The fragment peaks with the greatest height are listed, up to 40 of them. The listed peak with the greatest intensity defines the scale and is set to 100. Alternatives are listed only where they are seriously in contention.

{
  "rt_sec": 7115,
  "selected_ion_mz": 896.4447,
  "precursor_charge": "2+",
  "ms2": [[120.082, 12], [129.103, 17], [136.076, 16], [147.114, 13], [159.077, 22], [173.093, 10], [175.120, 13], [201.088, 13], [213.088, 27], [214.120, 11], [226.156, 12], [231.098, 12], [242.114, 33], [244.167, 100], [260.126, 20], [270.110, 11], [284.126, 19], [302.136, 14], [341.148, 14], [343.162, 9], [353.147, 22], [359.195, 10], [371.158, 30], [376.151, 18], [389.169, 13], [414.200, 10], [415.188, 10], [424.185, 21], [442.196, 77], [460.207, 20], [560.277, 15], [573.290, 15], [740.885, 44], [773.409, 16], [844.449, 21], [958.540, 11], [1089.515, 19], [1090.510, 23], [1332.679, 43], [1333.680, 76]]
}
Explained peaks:
244.17 y2+
442.20 b5-H2O+
1332.68 y12+
242.11 b3-H2O+
371.16 b4-H2O+
213.09 int PD
159.08 b2+
844.45 y8+
260.13 b3+
460.21 b5+
284.13 int APD
376.15 int PDY
129.10 y1-H2O+
136.08 imm Y
773.41 y7+
573.29 y5+
560.28 int PDYLA
302.14 int TEA
389.17 b4+
147.11 y1+
201.09 int EA
226.16 y2-H2O+
231.10 int TE
359.20 y3+
173.09 int AT
Best match: TGTEAPDYLATVDVDPK (very strong)
Elemental formula: C78H122N18O30 | Calculated mass: 1790.8574 Da | Precursor mass error: +9.7 ppm | Protein match: Methanethiol oxidase (SELENBP1, Q13228) | Protein positions: 36-52 | Stretches of unproven order: T1-G2, P6-L9, T11-V12, D13-V14

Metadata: Species of origin: Homo sapiens. The sample: method: Q Exactive, LC-MS/MS. Acquired with HCD fragmentation.